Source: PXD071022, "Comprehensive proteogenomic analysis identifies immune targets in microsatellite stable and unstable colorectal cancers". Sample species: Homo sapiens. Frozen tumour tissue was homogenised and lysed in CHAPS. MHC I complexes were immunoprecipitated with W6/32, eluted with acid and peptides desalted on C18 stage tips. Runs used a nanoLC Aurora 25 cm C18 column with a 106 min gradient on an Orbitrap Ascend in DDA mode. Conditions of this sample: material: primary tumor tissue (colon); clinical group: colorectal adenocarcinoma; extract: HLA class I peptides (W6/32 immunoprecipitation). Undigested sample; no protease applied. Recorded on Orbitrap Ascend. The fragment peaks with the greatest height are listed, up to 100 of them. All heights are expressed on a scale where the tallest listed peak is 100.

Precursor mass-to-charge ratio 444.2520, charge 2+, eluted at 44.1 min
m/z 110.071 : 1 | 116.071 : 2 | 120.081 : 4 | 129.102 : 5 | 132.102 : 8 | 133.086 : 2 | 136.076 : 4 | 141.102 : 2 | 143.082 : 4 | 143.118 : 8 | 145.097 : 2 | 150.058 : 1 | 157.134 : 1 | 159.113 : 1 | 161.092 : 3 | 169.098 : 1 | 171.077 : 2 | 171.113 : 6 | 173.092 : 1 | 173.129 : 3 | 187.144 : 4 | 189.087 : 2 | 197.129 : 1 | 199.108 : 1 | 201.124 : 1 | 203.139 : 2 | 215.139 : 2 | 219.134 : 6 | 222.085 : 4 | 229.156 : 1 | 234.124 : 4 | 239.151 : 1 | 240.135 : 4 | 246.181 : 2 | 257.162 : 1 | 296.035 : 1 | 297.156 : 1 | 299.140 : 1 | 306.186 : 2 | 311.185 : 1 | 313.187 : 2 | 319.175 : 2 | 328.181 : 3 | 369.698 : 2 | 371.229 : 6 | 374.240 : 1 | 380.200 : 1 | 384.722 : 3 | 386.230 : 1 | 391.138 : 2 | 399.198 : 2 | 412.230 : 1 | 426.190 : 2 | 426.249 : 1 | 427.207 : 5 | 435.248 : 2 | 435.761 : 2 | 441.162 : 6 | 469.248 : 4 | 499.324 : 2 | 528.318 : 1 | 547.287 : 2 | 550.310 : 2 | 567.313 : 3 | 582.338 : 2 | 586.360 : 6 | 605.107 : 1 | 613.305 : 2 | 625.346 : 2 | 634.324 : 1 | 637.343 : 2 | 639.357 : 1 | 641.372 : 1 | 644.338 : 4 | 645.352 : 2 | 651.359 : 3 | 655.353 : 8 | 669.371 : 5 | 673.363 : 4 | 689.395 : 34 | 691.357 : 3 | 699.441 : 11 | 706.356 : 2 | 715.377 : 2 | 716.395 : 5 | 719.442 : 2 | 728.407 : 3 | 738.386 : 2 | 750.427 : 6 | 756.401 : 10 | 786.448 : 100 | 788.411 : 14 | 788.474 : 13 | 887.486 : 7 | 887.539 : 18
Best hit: TPGRLGSSL (very strong, 99%)
PTMs: none; Formula: C37H66N12O13; Precursor error: +2.5 ppm; Matched intensity: 44%; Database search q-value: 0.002; Protein match: PHD and RING finger domain-containing protein 1 (PHRF1, Q9P1Y6); Protein's organism: Homo sapiens; Observed mass: 886.489 Da; Stretches of unproven order: G3-R4, L5-G6
Matched peaks: y1 = 132.102, a2 = 171.113, b2 = 199.108, y2-18 = 201.124, y2 = 219.134, internal PGR = 311.185, b8-18^2+ = 369.698, y8-18^2+ = 384.722, b4 = 412.230, p-18^2+ = 435.248, b6 = 582.338, a7 = 641.372, b7-18 = 651.359, b7 = 669.371, y7 = 689.395, a8 = 728.407, b8-18 = 738.386, b8 = 756.401, y8 = 786.448